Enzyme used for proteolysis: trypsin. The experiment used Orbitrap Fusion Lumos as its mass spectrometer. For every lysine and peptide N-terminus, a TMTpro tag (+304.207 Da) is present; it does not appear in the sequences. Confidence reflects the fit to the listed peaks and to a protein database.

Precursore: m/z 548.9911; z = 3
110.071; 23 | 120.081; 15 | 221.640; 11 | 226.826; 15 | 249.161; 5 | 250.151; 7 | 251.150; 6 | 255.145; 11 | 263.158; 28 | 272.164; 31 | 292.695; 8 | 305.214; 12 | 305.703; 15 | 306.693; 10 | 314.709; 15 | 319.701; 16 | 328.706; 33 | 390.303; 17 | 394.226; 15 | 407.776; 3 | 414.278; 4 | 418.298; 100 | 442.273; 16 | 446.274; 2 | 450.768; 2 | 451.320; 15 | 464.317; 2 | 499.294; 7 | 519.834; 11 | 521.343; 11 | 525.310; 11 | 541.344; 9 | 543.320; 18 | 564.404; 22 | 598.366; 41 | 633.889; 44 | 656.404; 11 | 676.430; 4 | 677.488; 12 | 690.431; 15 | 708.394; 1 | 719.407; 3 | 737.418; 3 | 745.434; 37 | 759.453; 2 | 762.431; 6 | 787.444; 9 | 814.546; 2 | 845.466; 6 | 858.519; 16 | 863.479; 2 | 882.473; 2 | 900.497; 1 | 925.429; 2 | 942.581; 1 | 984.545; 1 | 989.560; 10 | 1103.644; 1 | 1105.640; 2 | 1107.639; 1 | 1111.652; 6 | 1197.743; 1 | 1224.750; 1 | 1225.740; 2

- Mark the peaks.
  110.071 -> H immonium, 120.081 -> F immonium, 221.640 -> b1++, 255.145 -> y2-NH3+, 263.158 -> b2-H2O++, 272.164 -> b2++, 305.214 -> intact tag, 319.701 -> b3-H2O++, 328.706 -> b3++, 394.226 -> b4++, 414.278 -> a1+, 442.273 -> b1+, 450.768 -> b5++, 525.310 -> b2-H2O+, 541.344 -> y5+, 543.320 -> b2+, 598.366 -> y6+, 656.404 -> b3+, 745.434 -> y7+, 759.453 -> a4+, 787.444 -> b4+, 858.519 -> y8+, 989.560 -> y9+

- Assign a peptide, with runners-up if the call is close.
  HTLMLFGGIVPR
Confidence: high

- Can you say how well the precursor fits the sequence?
  The calculated m/z is 548.9908, so the error is +0.5 ppm.

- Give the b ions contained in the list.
  b1, b2, b3, b4 and b5.

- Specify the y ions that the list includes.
  y5, y6, y7, y8 and y9.